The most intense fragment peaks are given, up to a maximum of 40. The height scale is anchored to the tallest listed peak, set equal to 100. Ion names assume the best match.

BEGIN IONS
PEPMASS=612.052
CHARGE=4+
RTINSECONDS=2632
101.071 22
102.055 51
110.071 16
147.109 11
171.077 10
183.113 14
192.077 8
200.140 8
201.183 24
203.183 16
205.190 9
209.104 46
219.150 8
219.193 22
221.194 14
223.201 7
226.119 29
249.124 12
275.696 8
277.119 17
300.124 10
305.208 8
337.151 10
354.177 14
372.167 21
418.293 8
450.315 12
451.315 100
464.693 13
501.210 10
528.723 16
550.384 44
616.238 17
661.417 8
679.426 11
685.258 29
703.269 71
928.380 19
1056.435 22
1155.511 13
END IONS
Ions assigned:
451.315 y(1) +K[iTRAQ8plex]
550.384 y(2) +V
275.696 y(2)++
679.426 y(3) +E
209.104 b(2) +AH
372.167 b(3) +Y
501.210 b(4) +E
616.238 b(5) +D
703.269 b(6) +S
928.380 b(8) +PQ
464.693 b(8)++
1056.435 b(9) +Q
528.723 b(9)++
1155.511 b(10) +V
661.417 y(3)-H2O
685.258 b(6)-H2O
226.119 PQ internal
249.124 EF-CO internal
277.119 EF internal
354.177 PQQ internal
101.071 Q immonium
102.055 E immonium
110.071 H immonium
Suggested sequence: AHYEDSPQQVFSTEFEVK[iTRAQ8plex] (prob. 99%)
Share of listed intensity explained: 75%
Backbone bonds with an ion: 11 of 17
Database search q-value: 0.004
Stretches of unproven order: A1-H2, P7-Q8, F11-F15

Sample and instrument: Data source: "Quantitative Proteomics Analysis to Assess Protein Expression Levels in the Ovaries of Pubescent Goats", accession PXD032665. The specimen is from Capra hircus. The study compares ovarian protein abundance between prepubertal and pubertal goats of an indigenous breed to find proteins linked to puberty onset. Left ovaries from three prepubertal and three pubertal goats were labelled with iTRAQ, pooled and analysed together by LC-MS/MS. Sample conditions: strain: Anhui white goat; material: ovary; itraq mix: prepubertal and pubertal ovaries. The peptides come from proteins digested with trypsin. The instrument used was Q Exactive HF.